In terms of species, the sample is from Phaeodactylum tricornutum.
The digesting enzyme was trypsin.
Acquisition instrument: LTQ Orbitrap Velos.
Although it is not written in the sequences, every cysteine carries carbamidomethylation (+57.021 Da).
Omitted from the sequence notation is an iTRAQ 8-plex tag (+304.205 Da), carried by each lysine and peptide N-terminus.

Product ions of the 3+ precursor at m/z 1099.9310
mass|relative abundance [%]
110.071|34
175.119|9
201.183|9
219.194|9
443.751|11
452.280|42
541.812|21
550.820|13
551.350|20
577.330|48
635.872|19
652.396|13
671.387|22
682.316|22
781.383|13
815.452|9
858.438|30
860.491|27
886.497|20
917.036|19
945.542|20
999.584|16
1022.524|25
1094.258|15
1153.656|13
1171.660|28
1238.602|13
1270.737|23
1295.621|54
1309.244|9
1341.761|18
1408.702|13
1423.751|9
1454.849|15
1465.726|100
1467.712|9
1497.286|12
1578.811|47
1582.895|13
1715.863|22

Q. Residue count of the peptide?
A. It contains 28 residues.

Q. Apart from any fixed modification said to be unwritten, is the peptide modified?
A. Negative.

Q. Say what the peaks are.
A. y1 at 175.12, y6 at 682.32, y7 at 781.38, y9 at 1022.52, y11 at 1238.60, y12 at 1295.62, y13 at 1408.70, y14 at 1465.73, y15 at 1578.81, y16 at 1715.86, y16++ at 858.44, y27++ at 1423.75, b1 at 452.28, b2 at 551.35, b3 at 652.40, b4 at 815.45, b5 at 886.50, b6 at 999.58, b8 at 1171.66, b9 at 1270.74, b10 at 1341.76, b11 at 1454.85, b12 at 1582.90, b13++ at 860.49, b14++ at 917.04, b15++ at 945.54, b8-H2O at 1153.66, precursor-NH3+++ at 1094.26, H immonium at 110.07

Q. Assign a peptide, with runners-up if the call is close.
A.
1. FVTYALTAVALQHLGLGTDQLVGTYGER (99%)

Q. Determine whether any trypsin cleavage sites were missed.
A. None present.